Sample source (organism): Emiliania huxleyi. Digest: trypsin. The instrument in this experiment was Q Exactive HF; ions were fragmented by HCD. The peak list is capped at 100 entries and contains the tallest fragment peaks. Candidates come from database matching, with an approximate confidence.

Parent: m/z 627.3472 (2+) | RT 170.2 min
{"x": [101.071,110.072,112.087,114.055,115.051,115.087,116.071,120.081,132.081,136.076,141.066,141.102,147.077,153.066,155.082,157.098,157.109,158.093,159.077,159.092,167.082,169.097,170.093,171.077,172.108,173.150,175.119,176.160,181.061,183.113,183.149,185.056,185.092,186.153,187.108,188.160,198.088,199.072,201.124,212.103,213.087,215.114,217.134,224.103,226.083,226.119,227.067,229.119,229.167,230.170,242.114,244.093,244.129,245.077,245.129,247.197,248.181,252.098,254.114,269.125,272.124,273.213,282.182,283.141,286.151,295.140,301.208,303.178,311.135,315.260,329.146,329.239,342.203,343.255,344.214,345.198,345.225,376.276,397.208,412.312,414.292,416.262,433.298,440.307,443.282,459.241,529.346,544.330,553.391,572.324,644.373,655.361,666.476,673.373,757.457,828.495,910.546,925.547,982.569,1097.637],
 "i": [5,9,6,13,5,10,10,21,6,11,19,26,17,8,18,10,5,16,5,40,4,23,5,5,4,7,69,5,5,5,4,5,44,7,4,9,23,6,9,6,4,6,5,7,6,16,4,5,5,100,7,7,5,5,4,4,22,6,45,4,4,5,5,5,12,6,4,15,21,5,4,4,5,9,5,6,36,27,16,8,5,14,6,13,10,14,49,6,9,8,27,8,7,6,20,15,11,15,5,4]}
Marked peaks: {"175.119": "y1 +R", "303.178": "y2 +Q", "416.262": "y3 +L", "529.346": "y4 +L", "644.373": "y5 +D", "757.457": "y6 +L", "828.495": "y7 +A", "925.547": "y8 +P", "982.569": "y9 +G", "114.055": "b1 +(+42.01)-A", "185.092": "b2 +A", "272.124": "b3 +S", "329.146": "b4 +G", "157.109": "y1-H2O", "158.093": "y1-NH3", "286.151": "y2-NH3", "167.082": "b2-H2O", "254.114": "b3-H2O", "311.135": "b4-H2O", "157.098": "a2", "244.129": "a3", "224.103": "internal-SGP-H2O", "226.119": "internal-GPA", "242.114": "internal-SGP", "282.182": "internal-PAL", "342.203": "internal-LDL", "397.208": "internal-PALD", "101.071": "imm Q", "112.087": "imm R-NH3"}
Sequences that fit:
#1 (+42.01)-AASGPALDLLQR (prob. 99%)
Mods: acetylation on the N-terminus | Formula: C54H92N16O18 | Monoisotopic mass: 1252.6776 Da | Mass error: +1.8 ppm | Bond coverage: 11 of 11 | Protein's organism: Emiliania huxleyi | Neutral mass: 1252.680 Da | Stretches of unproven order: none